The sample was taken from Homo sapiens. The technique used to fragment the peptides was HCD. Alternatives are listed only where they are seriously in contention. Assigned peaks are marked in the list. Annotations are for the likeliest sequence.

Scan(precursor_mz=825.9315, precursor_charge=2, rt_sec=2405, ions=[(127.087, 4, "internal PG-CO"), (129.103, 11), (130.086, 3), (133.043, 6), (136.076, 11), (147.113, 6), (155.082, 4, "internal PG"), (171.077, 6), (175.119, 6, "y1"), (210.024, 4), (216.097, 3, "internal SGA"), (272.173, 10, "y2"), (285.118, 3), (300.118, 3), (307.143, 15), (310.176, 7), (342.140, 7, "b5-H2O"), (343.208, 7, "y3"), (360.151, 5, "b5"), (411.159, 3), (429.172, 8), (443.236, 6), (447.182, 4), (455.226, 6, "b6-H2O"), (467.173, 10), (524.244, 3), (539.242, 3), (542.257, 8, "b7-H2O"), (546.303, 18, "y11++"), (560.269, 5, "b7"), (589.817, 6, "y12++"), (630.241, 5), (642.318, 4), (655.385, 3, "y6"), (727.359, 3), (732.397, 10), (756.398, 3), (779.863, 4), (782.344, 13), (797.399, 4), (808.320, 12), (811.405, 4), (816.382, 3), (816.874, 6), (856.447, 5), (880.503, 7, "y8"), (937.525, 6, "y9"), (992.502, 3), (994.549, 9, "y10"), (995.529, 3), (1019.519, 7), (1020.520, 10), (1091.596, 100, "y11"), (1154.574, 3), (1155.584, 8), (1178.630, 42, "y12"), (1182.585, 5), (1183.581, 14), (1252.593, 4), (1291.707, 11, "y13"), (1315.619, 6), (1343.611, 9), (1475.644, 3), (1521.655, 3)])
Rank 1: GSSGALSPGGPQAQIAPR
ID confidence: 99%
Other candidates: none close
Mods: none | Chemical formula: C69H115N23O24 | Precursor error: -0.1 ppm | Share of listed intensity explained: 50% | Bonds covered: 10 of 17 | Neutral mass: 1649.848 Da | Order taken from the database: G1-A5, P11-Q12, A13-I15